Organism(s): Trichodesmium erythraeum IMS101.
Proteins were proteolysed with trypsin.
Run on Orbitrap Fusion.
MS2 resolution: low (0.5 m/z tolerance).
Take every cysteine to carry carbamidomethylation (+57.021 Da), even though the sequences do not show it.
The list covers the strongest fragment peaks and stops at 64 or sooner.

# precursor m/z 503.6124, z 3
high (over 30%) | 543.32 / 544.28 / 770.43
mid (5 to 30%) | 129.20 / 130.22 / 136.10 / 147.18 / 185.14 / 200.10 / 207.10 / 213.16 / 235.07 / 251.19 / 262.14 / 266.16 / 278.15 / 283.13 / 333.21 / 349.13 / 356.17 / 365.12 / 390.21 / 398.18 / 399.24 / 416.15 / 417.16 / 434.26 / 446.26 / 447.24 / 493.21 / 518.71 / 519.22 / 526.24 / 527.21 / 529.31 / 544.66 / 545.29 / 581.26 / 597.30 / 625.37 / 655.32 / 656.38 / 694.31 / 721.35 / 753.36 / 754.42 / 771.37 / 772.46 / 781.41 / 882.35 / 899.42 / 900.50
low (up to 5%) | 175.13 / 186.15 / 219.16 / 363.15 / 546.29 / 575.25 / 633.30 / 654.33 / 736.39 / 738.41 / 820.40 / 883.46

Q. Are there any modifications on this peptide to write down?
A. None.

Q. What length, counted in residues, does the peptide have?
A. Peptide length = 14 residues.

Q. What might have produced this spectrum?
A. IVFLHQVQPGGADK, firm, 99%

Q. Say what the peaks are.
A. 147.18: y1 | 185.14: a2 | 213.16: b2 | 262.14: y2 | 333.21: y3 | 390.21: y4 | 447.24: y5 | 519.22: y10^2 | 526.24: y6-H2O | 544.28: y6 | 575.25: y11^2 | 654.33: y7-H2O | 655.32: y7-NH3 | 738.41: b6 | 753.36: y8-H2O | 899.42: y9

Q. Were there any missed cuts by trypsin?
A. No.